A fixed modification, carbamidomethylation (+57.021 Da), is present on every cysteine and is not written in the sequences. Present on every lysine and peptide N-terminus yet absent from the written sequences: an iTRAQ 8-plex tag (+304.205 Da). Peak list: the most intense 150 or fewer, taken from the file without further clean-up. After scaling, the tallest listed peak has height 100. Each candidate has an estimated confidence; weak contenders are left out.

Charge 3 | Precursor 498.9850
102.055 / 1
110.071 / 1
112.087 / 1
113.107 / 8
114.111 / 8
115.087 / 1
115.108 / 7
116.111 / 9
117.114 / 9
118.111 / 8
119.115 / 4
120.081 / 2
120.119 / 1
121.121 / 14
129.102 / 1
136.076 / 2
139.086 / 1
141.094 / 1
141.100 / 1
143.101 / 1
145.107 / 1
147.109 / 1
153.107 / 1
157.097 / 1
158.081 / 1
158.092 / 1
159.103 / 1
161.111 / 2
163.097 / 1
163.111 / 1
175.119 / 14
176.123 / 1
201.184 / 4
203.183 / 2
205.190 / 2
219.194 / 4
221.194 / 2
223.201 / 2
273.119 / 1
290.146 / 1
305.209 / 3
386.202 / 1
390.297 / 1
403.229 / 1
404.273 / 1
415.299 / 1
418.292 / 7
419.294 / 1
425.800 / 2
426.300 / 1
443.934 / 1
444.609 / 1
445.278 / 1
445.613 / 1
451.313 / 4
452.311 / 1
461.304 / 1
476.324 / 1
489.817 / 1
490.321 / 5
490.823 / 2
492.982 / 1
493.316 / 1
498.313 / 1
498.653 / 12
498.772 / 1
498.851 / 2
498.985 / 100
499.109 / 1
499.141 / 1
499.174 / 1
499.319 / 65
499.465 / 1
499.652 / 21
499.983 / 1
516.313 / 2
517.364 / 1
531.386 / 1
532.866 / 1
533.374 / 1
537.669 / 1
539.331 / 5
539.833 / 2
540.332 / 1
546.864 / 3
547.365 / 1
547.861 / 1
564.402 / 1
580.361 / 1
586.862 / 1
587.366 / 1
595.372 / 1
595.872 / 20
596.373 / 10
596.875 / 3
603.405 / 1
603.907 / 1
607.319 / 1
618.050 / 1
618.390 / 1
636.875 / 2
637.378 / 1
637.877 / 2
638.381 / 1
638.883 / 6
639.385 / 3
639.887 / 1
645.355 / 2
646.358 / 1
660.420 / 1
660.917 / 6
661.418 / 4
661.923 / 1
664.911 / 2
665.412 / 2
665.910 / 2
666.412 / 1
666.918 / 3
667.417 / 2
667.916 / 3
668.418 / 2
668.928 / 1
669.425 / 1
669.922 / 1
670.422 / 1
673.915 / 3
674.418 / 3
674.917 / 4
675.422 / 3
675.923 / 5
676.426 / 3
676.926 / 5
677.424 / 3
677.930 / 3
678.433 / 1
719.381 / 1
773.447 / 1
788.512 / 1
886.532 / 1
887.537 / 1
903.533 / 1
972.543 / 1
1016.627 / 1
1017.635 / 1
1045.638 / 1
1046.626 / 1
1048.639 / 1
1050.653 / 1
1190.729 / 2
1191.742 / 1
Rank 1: LKEIIDR 0.70; else LKELLDR 0.30
Leucine and isoleucine cannot be told apart here.
Observed mass: 1493.933 Da
Fragment ions for the first candidate: 102.055 imm. E, 112.087 imm. R-NH3, 113.107 reporter ion, 114.111 reporter ion, 115.108 reporter ion, 116.111 reporter ion, 117.114 reporter ion, 118.111 reporter ion, 119.115 reporter ion, 120.119 reporter ion, 121.121 reporter ion, 158.092 y1-NH3+, 175.119 y1+, 176.123 y1+ isotope, 273.119 y2-NH3+, 290.146 y2+, 305.209 intact tag, 386.202 y3-NH3+, 390.297 a1+, 403.229 y3+, 418.292 b1+, 419.294 b1+ isotope, 425.800 b2++, 426.300 b2++ isotope, 490.321 b3++, 490.823 b3++ isotope, 492.982 precursor-H2O+++, 493.316 precursor-H2O+++ isotope, 498.985 precursor+++, 516.313 y4+, 539.331 y6++, 539.833 y6++ isotope, 540.332 y6++ 2nd isotope, 546.864 b4++, 547.365 b4++ isotope, 603.405 b5++, 603.907 b5++ isotope, 645.355 y5+, 646.358 y5+ isotope, 660.917 b6++, 661.418 b6++ isotope, 661.923 b6++ 2nd isotope, 788.512 int KEII

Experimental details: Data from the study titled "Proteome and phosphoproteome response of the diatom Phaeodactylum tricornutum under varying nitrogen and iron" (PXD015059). Material from Phaeodactylum tricornutum was analysed. Sample conditions: material: cells. Proteolysis: trypsin. Data were collected on LTQ Orbitrap Velos.